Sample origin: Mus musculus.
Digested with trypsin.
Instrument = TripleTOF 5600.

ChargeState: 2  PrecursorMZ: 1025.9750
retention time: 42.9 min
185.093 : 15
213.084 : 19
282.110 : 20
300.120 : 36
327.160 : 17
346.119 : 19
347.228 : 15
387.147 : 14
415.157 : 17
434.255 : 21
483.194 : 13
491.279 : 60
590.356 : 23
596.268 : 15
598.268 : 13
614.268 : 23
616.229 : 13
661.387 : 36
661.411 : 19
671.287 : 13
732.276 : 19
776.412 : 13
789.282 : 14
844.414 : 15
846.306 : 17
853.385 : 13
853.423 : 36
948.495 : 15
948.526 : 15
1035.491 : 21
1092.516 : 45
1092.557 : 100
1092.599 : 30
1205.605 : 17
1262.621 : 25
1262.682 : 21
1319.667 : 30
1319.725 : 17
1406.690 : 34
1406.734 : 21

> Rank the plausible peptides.
TEDPSDSGGLGSTADAVGSSLK (firm, 99%)

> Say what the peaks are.
| m/z | ion |
|---|---|
| 185.093 | internal PS |
| 213.084 | b2-H2O |
| 282.110 | internal DPS-H2O |
| 300.120 | internal DPS |
| 346.119 | b3 |
| 347.228 | y3 |
| 387.147 | internal PSDS |
| 434.255 | y4 |
| 491.279 | y5 |
| 590.356 | y6 |
| 661.387 | y7 |
| 732.276 | b7 |
| 776.412 | y8 |
| 789.282 | b8 |
| 844.414 | y19-H2O 2+ |
| 846.306 | b9 |
| 853.423 | y19 2+ |
| 948.495 | y10 |
| 1092.557 | y12 |
| 1262.682 | y14 |
| 1319.667 | y15 |
| 1406.690 | y16 |

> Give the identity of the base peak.
The annotation at m/z 1092.557 is y12, which stands for the last 12 residues (GSTADAVGSSLK), charge 1+.